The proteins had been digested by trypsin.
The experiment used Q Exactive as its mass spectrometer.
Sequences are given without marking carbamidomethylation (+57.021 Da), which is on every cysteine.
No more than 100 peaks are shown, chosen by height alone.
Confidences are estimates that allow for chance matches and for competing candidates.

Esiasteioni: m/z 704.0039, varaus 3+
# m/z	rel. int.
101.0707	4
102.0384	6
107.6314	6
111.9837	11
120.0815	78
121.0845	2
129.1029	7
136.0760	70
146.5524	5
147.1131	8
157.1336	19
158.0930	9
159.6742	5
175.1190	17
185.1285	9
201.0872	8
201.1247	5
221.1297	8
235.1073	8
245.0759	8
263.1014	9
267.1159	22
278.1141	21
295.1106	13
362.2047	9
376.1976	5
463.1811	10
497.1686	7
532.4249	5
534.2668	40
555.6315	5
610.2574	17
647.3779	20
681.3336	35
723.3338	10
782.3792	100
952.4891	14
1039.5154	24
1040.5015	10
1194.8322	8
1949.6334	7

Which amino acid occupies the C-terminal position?
Residue: arginine (R).

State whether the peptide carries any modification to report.
Yes, the peptide carries oxidation on M1.

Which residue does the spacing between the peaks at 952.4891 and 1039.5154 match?
Observed difference: 87.0263. Matching residue: serine (S). Residue mass: 87.0320.

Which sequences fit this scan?
M[Oxidation]FSDLIYNASGITFSASNR (confidence 99%)

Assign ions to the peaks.
120.0815 [Imm-F], 121.0845 [Imm-F iso1], 136.0760 [Imm-Y], 158.0930 [y_1-17], 175.1190 [y_1], 235.1073 [int(FS)], 267.1159 [a_2], 278.1141 [int(YN)], 295.1106 [b_2], 362.2047 [int(ITF)], 376.1976 [y_3], 497.1686 [b_4], 534.2668 [y_5], 610.2574 [b_5], 681.3336 [y_6], 723.3338 [b_6], 782.3792 [y_7], 952.4891 [y_9], 1039.5154 [y_10]

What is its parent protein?
protein-glutamate O-methyltransferase (cheR, S6A8K1, Treponema pedis), residues 12 to 30.

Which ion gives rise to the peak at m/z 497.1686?
m/z 497.1686 is due to b_4, that is, the first 4 residues (MFSD), charge 1+.

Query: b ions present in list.
b2, b4, b5 and b6.

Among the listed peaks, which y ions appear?
y1, y3, y5, y6, y7, y9 and y10.